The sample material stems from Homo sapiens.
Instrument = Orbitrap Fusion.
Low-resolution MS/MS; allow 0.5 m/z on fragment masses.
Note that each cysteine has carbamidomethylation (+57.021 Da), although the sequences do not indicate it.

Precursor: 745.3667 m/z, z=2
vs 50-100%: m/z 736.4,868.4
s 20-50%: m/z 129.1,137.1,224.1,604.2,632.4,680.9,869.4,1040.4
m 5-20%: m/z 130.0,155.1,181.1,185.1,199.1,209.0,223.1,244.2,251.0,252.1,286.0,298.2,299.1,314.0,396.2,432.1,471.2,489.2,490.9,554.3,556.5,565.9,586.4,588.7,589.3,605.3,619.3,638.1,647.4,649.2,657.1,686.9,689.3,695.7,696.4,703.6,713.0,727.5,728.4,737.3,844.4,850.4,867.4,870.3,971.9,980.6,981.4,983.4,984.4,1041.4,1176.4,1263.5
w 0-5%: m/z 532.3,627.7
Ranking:
1) EPSK[Label:13C(6)15N(2)]GDPNTEEIR[Label:13C(6)15N(4)]	firm
Modified residues: a heavy SILAC label on K4 and a heavy SILAC label on R13 | Formula: C48[13C]12H98N12[15N]6O25 | Theoretical neutral mass: 1488.7175 Da | Bond coverage: 9 of 12 | Organism: Homo sapiens | Measured neutral mass: 1488.719 Da | Order not shown by the fragments: P7-N8, T9-E11
Peak labels:
868.4	y7
736.4	parent-H2O++
1040.4	y9
869.4	y7 iso1
604.2	b6-H2O
632.4	y11++
680.9	y12++
1041.4	y9 iso1
298.2	y2
185.1	y1
983.4	y8
1263.5	y11
605.3	b6-H2O iso1
489.2	b5-H2O
850.4	y7-H2O
199.1	a2
314.0	b3
1176.4	y10
286.0	a3
657.1	y5
984.4	y8 iso1
209.0	b2-H2O